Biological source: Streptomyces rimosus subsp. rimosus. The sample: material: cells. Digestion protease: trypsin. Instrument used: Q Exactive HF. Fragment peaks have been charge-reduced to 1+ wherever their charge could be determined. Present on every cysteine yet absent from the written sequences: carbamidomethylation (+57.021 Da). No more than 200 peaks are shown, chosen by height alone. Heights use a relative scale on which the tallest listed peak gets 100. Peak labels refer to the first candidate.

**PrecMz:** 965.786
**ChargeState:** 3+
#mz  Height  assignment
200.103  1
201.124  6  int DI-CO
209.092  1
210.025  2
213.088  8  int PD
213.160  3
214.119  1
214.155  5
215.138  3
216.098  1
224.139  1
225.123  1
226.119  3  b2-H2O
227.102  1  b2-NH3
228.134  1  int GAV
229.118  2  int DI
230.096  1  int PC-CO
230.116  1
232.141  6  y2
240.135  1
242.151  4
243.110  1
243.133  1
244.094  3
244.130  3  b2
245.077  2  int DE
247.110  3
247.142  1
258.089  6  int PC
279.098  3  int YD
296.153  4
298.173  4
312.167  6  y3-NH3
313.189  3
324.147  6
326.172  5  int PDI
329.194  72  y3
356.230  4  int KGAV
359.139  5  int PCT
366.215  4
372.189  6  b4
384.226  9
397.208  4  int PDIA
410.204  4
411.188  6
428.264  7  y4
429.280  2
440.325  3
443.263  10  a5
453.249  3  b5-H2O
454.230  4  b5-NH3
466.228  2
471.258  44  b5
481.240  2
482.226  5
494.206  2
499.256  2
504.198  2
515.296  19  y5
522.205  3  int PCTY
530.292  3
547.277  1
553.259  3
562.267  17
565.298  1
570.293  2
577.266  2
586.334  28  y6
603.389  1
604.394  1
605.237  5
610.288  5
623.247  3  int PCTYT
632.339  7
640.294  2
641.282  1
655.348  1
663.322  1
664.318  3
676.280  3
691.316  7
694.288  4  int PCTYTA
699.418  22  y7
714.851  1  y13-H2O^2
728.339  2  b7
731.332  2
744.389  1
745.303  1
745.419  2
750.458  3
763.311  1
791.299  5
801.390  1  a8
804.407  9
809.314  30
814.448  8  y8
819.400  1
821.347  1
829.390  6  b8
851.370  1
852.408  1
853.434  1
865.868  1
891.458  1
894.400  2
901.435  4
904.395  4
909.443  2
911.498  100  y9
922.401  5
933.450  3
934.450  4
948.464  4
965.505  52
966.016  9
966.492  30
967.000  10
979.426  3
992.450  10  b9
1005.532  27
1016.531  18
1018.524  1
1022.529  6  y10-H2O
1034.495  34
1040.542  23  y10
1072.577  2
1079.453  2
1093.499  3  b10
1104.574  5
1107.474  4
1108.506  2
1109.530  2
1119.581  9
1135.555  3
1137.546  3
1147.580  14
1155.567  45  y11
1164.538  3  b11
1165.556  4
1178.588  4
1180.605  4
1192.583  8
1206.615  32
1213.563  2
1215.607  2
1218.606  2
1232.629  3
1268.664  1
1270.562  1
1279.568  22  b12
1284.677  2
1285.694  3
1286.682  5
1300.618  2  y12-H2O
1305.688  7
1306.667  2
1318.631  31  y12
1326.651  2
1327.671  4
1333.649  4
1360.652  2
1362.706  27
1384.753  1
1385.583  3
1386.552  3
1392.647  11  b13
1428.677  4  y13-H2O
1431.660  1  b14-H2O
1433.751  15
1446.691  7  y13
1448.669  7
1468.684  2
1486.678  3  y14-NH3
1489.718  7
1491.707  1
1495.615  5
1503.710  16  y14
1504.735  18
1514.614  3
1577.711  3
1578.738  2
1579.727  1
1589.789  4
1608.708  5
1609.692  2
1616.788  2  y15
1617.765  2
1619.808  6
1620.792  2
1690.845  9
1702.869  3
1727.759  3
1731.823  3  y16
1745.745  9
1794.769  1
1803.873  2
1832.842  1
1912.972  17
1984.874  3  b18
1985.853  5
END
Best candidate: DKGAVPCTYTADIGQYDEPDIASVPGR (confident)
Elemental formula: C124H191N33O45S; Calculated mass: 2894.3393 Da; Explained intensity: 45%; Bond coverage: 22 of 26; Protein: Argininosuccinate synthase (argG2, A0ABY3ZE20); Species: Streptomyces rimosus